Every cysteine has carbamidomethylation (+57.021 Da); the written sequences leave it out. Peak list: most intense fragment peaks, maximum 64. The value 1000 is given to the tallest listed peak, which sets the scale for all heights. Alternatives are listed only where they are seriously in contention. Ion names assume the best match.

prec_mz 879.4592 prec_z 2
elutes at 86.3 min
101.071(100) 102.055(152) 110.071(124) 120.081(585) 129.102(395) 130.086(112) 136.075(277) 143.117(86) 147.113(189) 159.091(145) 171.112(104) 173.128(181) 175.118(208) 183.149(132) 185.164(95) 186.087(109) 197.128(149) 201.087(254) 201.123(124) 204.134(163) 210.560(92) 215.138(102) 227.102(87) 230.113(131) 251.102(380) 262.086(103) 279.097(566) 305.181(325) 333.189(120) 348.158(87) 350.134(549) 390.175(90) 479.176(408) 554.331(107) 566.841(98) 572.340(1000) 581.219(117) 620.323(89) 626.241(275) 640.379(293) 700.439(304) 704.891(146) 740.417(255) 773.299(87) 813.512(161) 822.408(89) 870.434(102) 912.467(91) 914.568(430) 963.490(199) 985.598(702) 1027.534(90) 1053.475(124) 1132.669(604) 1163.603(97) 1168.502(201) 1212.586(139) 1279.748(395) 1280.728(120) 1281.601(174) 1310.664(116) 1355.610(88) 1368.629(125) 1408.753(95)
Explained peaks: {"Imm-E": 102.06, "Imm-F": 120.08, "y1-H2O": 129.10, "y1-NH3": 130.09, "Imm-Y": 136.08, "internal GI-CO": 143.12, "y1": 147.11, "internal GI": 171.11, "internal TL-H2O": 197.13, "internal AE": 201.09, "y2": 204.13, "internal TL": 215.14, "a2": 251.10, "b2": 279.10, "y3": 305.18, "internal AEF": 348.16, "b3": 350.13, "b4": 479.18, "y6-H2O": 554.33, "y11++": 566.84, "y6": 572.34, "b5": 626.24, "y12++": 640.38, "y7": 700.44, "y13++": 704.89, "y14++": 740.42, "b6": 773.30, "y8": 813.51, "y9": 914.57, "y10": 985.60, "y11": 1132.67, "y12": 1279.75}
Best match: DYAEFFATLKPGITGK [firm]
Modified residues: none | Formula: C83H124N18O24 | Intensity explained: 71% | Bond coverage: 12 of 15 | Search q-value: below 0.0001 | Order not shown by the fragments: D1-Y2, P11-I13

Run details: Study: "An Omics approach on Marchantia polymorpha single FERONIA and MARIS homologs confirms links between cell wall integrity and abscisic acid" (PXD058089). The sample is from Marchantia polymorpha. Conditions of this sample: run type: fraction series; material: thallus with rhizoids; pooled conditions: Tak-1, Tak-2, Mpfer-1, Mpmri-1; extract: strong cation exchange fractionation; fraction: SCX fraction 8. The proteins underwent trypsin digestion. Instrument: Q Exactive Plus, HCD.